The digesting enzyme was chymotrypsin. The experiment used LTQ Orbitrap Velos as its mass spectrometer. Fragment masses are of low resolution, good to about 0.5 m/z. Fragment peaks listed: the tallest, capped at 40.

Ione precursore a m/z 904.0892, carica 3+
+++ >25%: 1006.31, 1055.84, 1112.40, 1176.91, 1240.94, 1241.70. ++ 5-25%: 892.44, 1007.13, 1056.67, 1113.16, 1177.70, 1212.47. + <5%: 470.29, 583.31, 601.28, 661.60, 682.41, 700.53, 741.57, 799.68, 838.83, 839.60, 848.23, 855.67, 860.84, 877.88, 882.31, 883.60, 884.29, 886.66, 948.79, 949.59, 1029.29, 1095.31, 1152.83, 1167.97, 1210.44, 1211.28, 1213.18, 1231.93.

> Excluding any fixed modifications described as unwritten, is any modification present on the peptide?
Yes, the peptide bears carbamidomethylation on C21 and carbamidomethylation on C23.

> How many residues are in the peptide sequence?
Peptide length = 24 residues.

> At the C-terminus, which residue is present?
Residue: leucine or isoleucine (L/I).

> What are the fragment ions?
855.67 [y14^2+], 948.79 [y16^2+], 1006.31 [y17^2+], 1055.84 [y18^2+], 1112.40 [y19^2+], 1176.91 [y20^2+], 1212.47 [y21^2+], 1240.94 [y22^2+], 1029.29 [b19^2+], 1210.44 [b22^2+], 583.31 [b6-H2O]

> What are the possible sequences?
TEGAELVDSVLDVVRKESESC[+57.0215]DC[+57.0215]L
Confidence: high

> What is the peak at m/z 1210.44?
That's b22^2+ at m/z 1210.44, in other words the first 22 residues (TEGAELVDSVLDVVRKESESCD), charge 2+.

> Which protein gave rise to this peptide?
Tubulin beta-2A chain (TUBB2A, Q13885), residues 107 to 130 (shared; other genes: 1).

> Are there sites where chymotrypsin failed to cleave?
Yes, 2: after L6 and L11.

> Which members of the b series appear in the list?
b19 and b22.